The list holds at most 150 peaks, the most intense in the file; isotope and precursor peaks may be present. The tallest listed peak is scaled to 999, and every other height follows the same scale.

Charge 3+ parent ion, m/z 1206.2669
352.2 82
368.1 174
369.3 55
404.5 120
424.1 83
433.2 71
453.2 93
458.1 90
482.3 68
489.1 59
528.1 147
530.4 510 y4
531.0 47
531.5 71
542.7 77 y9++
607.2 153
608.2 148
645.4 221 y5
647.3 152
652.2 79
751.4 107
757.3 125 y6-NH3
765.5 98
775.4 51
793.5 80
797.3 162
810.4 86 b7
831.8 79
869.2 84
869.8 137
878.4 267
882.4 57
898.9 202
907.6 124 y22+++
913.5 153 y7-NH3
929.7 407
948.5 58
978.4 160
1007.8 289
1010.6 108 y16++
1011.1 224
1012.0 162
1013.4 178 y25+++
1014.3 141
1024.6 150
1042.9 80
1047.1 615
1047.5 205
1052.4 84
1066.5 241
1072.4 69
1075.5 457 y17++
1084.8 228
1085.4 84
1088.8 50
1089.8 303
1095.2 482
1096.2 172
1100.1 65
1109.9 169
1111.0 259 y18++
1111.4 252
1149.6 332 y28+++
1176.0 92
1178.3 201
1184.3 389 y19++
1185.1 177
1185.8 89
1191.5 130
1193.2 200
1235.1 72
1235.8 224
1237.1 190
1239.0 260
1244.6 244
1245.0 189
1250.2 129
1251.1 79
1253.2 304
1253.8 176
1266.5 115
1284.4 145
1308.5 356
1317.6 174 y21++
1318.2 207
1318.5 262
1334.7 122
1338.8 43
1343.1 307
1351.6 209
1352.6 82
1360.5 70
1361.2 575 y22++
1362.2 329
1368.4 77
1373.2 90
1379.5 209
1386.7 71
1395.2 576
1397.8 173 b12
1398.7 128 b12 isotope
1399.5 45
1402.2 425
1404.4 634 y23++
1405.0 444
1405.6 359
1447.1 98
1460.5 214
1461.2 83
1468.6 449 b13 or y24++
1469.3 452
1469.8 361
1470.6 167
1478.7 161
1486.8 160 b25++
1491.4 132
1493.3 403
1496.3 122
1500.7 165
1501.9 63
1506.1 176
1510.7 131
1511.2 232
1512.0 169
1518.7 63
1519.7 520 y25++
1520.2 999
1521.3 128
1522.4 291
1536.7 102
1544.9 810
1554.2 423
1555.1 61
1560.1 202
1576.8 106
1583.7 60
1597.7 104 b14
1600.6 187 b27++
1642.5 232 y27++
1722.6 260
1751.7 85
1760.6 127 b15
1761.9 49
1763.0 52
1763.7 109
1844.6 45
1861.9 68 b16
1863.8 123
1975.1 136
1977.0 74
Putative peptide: LGYFVTESSEHFAEYTPWFIKPGREDLIER
Confidence in the match: high, 99%
Mods: none
Molecular formula: C169H242N40O49
Precursor error: +3.2 ppm
Bond coverage: 16 of 29
Protein match: Alpha-galactosidase (melA, P06720)
Position in protein: 258-287
Order not shown by the fragments: L1-G2, F4-V5, T6-E7, E10-H11, P17-K21, P22-E25, I28-R30

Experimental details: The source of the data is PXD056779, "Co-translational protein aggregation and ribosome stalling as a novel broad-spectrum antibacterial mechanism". Sample: Escherichia coli. Recorded for this sample: material: cells. Digestion was done with trypsin. Tandem mass spectra were obtained on LTQ Orbitrap Elite. Expect fragment mass errors of up to 0.5 m/z.